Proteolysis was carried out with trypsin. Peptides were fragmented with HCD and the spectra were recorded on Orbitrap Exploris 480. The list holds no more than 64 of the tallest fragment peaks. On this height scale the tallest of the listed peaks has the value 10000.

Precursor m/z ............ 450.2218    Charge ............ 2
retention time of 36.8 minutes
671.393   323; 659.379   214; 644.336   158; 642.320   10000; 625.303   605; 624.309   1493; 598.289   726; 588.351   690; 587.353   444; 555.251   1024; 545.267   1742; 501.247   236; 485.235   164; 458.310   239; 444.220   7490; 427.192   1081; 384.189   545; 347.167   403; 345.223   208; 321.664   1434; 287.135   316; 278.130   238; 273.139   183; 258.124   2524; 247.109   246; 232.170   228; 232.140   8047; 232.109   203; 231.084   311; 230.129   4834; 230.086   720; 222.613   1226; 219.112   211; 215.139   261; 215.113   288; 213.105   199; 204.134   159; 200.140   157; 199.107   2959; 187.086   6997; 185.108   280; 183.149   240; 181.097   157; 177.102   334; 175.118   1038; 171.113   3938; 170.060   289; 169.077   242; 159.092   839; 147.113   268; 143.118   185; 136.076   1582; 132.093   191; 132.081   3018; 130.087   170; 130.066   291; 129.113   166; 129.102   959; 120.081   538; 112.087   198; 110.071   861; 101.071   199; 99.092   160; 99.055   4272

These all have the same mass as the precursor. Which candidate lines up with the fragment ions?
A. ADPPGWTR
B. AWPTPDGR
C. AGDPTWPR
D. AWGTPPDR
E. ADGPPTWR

The answer is B.

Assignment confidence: 99%
Fragment assignments:
y6+	642.320
y2+	232.140
y4+	444.220
a2+	230.129
int PT-CO	171.113
int PT	199.107
b2+	258.124
y5+	545.267
y6-H2O+	624.309
y6++	321.664
y4++	222.613
y4-NH3+	427.192
y1+	175.118
W immonium	159.092
y3+	347.167
y2-NH3+	215.113
R-NH3 immonium	112.087
y5++	273.139
R immonium	129.113
int PT-H2O	181.097